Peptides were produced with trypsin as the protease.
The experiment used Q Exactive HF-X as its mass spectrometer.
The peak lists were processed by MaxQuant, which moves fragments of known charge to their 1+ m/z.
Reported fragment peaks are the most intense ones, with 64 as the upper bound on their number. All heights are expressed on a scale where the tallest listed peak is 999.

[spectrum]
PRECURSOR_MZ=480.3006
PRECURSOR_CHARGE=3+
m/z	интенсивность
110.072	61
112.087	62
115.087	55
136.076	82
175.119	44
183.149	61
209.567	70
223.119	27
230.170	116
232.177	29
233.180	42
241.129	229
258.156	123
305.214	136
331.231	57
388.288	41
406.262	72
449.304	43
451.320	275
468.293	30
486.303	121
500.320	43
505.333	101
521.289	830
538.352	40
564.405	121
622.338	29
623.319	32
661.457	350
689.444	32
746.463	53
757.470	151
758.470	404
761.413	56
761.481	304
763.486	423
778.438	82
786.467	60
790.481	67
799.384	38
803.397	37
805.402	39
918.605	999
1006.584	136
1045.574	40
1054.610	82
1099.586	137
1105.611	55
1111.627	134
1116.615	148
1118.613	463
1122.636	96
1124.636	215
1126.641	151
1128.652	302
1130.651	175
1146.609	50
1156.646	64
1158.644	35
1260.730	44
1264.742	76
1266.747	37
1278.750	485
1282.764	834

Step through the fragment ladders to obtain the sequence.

Neutral mass 1437.880 Da (precursor m/z 480.3006, 3+).

y fragments, read from the C-terminus, starting with one water and one proton (19.018):
y1 451.320: +432.302 = K(+304.21)
y2 564.405: +113.085 = L/I
y3 661.457: +97.052 = P
y5 918.605: +257.148 = a gap, perhaps R + T
The whole peptide (MH+) lies 520.28 above the last y ion, matching a gap, perhaps D + T, or E + S, after taking off the terminal +304.21

b fragments, read from the N-terminus, starting with one proton (1.007):
b1 406.262: +405.255 = T with the terminal +304.21
b2 521.289: +115.027 = D
b3 622.338: +101.049 = T
b4 778.438: +156.100 = R
Last b -> MH+ - H2O (whole peptide): 642.44 = a stretch that the mass alone does not identify

Spectrum assigned to (tmtpro)-TDTRPLK(tmtpro) (calc. 1437.880 Da). The steps do not tell L from I, so the letters chosen there are not shown by the ladders.

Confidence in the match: firm
Fragment ions:
112.09	imm. R-NH3
305.21	tag ion
331.23	y3^2
406.26	b1
451.32	y1
468.29	internal TRPL
521.29	b2
564.41	y2
622.34	b3
661.46	y3
761.41	b4-NH3
778.44	b4
918.61	y5